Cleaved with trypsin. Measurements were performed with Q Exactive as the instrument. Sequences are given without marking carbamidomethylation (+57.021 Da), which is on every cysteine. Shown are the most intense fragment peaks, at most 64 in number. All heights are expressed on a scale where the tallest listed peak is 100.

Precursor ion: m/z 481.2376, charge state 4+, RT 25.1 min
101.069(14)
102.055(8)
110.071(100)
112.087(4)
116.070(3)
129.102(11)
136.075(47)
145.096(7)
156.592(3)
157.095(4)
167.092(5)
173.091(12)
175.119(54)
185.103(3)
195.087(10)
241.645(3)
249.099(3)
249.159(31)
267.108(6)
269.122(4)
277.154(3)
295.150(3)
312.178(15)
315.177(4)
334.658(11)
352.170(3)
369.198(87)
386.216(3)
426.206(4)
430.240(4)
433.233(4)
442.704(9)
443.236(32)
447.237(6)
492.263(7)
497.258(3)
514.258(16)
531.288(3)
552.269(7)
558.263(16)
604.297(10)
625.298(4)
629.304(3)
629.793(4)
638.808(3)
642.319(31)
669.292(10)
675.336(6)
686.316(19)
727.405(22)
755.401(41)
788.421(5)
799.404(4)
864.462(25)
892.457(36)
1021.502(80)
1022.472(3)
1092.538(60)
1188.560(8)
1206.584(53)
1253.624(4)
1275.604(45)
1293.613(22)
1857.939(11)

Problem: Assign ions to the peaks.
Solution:
immonium H	110.071
y3	369.198
b8	1021.502
b9	1092.538
y1	175.119
b10	1206.584
b11-H2O	1275.604
b6	755.401
b7	892.457
b5	642.319
a7	864.462
a6	727.405
b11	1293.613
b4	514.258
y2	312.178
immonium Q	101.069
int GH	195.087
y8-NH3++	442.704
a1	102.055
int HE	267.108
int GH-CO	167.092
immonium R-NH3	112.087
b2-NH3	269.122
b5-NH3	625.298
y2++	156.592
y4++	241.645
y3++	185.103
y2-NH3	295.150
y3-NH3	352.170
int HE-H2O	249.099

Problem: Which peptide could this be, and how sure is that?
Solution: {"ERVEQLHEANSM(ox)LGHR": 0.99}

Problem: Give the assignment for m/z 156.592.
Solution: m/z 156.592 is due to y2++, that is, the last 2 residues (HR), charge 2+.

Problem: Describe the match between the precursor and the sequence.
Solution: Calculation gives m/z 481.2379, hence an error of -0.6 ppm.

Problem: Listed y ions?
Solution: y1, y2, y3 and y4.